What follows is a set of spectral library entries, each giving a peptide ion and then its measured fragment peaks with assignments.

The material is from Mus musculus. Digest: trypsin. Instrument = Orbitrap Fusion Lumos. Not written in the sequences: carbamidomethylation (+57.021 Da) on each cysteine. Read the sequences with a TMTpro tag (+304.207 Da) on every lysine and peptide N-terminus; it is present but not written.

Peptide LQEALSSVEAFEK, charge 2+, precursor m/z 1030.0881
105.165 34
114.321 31
230.172 84
258.504 27
293.873 33
305.216 71 tag ion
390.303 66 a1
418.301 84 b1
451.320 43 y1
546.360 34 b2
580.365 39 y2
675.408 66 b3
727.449 32
746.438 100 b4
798.462 34 y4
859.516 41 b5
Estimated confidence: firm

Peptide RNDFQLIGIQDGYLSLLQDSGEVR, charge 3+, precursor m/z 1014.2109
101.071 13 Imm-Q
120.081 8 Imm-F
136.076 28 Imm-Y
143.118 8
158.093 6 y1-NH3
175.119 36 y1
201.124 8 int(LS)
230.171 7
242.151 7 int(QL)
244.094 11 int(QD)
257.162 8 y2-NH3
274.188 44 y2
301.115 7 int(QDG)
345.698 39 b3++
419.233 9 b4++
460.255 8 y4
469.265 21
483.262 83 b5++
525.806 44
539.804 71 b6++
547.286 100 y5
582.349 12
596.347 30 b7++
624.857 90 b8++
645.283 6 y6-NH3
662.313 28 y6
667.404 12
673.361 13 b3-NH3
681.402 20 b9++
690.389 32 b3
745.430 11 b10++
773.345 11 y7-NH3
790.371 39 y7
802.942 33 b11++
820.429 7 b4-NH3
831.452 31 b12++
837.455 8 b4
898.990 21
903.457 44 y8
912.986 13 b13++
920.518 7
937.520 9 a5
948.490 18 b5-NH3
965.517 25 b5
1004.036 6 b15-H2O++
1016.542 27 y9
1050.604 29 a6
1061.569 11 b6-NH3
1078.601 28 b6
1103.573 69 y10
1163.688 21 a7
1191.684 19 b7
1216.659 37 y11
1248.707 28 b8
1333.794 20 a9
1361.793 10 b9
1379.727 8 y12
1434.748 8
1436.746 38 y13
1443.261 13
1449.762 9
1551.769 14 y14
1662.822 6
1679.832 7 y15
Estimated confidence: firm